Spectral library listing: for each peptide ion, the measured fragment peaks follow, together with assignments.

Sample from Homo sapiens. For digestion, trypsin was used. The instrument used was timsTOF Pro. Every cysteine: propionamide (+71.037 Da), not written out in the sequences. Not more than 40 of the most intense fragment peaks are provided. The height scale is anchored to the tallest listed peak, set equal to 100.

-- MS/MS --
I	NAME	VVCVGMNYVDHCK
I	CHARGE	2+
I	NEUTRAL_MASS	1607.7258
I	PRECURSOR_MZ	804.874
peak_mz=246.13 I=4;
peak_mz=268.17 I=11;
peak_mz=321.16 I=17 ann=y2;
peak_mz=331.14 I=3 ann=int. CVG;
peak_mz=339.24 I=4;
peak_mz=367.23 I=6;
peak_mz=373.19 I=20 ann=b3;
peak_mz=375.20 I=4;
peak_mz=458.22 I=6 ann=y3;
peak_mz=462.19 I=5;
peak_mz=533.26 I=5;
peak_mz=540.73 I=6 ann=y8++;
peak_mz=569.24 I=11 ann=y9++;
peak_mz=573.25 I=18 ann=y4;
peak_mz=576.23 I=3;
peak_mz=577.21 I=3;
peak_mz=646.72 I=3;
peak_mz=672.32 I=10 ann=y5;
peak_mz=685.86 I=3;
peak_mz=696.78 I=9;
peak_mz=707.81 I=7;
peak_mz=708.84 I=3;
peak_mz=787.36 I=3;
peak_mz=796.36 I=8 ann=precursor-NH3++;
peak_mz=817.33 I=12;
peak_mz=832.41 I=3;
peak_mz=835.38 I=8 ann=y6;
peak_mz=837.39 I=3;
peak_mz=921.39 I=4;
peak_mz=949.42 I=15 ann=y7;
peak_mz=950.42 I=21;
peak_mz=991.39 I=4;
peak_mz=1063.44 I=3 ann=y8-NH3;
peak_mz=1080.46 I=13 ann=y8;
peak_mz=1119.46 I=8 ann=y9-H2O;
peak_mz=1137.48 I=82 ann=y9;
peak_mz=1236.55 I=41 ann=y10;
peak_mz=1410.59 I=71 ann=y11;
peak_mz=1509.67 I=25 ann=y12;
peak_mz=1608.73 I=100 ann=precursor
Probability: 99%

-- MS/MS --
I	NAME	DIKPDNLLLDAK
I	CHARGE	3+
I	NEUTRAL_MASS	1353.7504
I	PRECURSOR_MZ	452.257
peak_mz=218.16 I=12;
peak_mz=229.12 I=11 ann=b2;
peak_mz=315.17 I=15 ann=y3-H2O;
peak_mz=327.13 I=25 ann=int. PDN;
peak_mz=329.54 I=13;
peak_mz=333.18 I=48 ann=y3;
peak_mz=342.17 I=15 ann=b6++;
peak_mz=342.20 I=11 ann=int. LLD;
peak_mz=392.19 I=12;
peak_mz=395.18 I=11;
peak_mz=412.22 I=12;
peak_mz=419.10 I=16;
peak_mz=438.20 I=12;
peak_mz=440.21 I=19;
peak_mz=446.26 I=83 ann=y4;
peak_mz=455.23 I=30 ann=int. KPDN;
peak_mz=523.29 I=13;
peak_mz=524.29 I=16;
peak_mz=538.22 I=11;
peak_mz=551.28 I=24 ann=b5-H2O;
peak_mz=551.29 I=17;
peak_mz=553.23 I=16;
peak_mz=559.35 I=72 ann=y5;
peak_mz=568.31 I=44;
peak_mz=569.29 I=30 ann=b5;
peak_mz=579.28 I=15;
peak_mz=586.32 I=16;
peak_mz=587.33 I=18;
peak_mz=604.34 I=12;
peak_mz=637.37 I=20;
peak_mz=640.86 I=12;
peak_mz=666.31 I=36 ann=b6-NH3;
peak_mz=681.40 I=17;
peak_mz=683.33 I=100 ann=b6;
peak_mz=689.32 I=13;
peak_mz=751.40 I=13;
peak_mz=768.43 I=22 ann=a7;
peak_mz=796.42 I=36 ann=b7;
peak_mz=837.34 I=16;
peak_mz=909.50 I=11 ann=b8
Probability: 99%